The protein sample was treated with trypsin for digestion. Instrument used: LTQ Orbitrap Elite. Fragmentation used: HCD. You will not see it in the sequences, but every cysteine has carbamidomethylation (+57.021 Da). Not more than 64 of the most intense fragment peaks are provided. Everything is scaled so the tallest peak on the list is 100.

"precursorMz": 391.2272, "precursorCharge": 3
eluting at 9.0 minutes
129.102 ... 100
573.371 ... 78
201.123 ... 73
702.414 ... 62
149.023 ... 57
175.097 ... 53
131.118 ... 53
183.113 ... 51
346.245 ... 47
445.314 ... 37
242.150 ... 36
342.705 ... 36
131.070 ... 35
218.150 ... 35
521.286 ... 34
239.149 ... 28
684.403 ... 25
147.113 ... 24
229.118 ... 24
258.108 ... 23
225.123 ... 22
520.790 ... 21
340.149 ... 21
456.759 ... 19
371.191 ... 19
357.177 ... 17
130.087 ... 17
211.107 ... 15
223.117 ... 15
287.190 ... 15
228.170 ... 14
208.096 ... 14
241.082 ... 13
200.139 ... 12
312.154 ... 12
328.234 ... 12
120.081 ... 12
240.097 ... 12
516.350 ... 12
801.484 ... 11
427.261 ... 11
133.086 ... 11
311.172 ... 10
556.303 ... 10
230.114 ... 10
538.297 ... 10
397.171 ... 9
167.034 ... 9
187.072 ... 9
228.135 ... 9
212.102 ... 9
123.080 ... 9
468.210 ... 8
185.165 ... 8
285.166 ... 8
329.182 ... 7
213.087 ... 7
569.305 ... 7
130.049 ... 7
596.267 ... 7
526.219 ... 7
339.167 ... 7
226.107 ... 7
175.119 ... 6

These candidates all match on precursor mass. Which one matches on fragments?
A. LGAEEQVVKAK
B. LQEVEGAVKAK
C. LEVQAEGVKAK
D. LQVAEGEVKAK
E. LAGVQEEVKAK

LQEVEGAVKAK, option B. Totals of matched b and y ions: 7 for A, 11 for B, 5 for C, 5 for D and 5 for E.

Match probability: 0.99
Fragment assignments:
- 129.102: y1-H2O
- 130.087: y1-NH3
- 147.113: y1
- 187.072: int EG
- 200.139: y2-H2O
- 201.123: y2-NH3
- 211.107: int EV-H2O
- 218.150: y2
- 225.123: b2-NH3
- 228.135: int GAV
- 228.170: int VK
- 229.118: int EV
- 230.114: int QE-CO
- 240.097: int QE-H2O
- 242.150: b2
- 258.108: int QE
- 287.190: y6^2
- 328.234: y3-H2O
- 339.167: int QEV-H2O
- 342.705: y7-H2O^2
- 346.245: y3
- 357.177: int QEV
- 371.191: b3
- 445.314: y4
- 456.759: y9-H2O^2
- 516.350: y5
- 520.790: y10-H2O^2
- 521.286: y10-NH3^2
- 573.371: y6
- 684.403: y7-H2O
- 702.414: y7
- 801.484: y8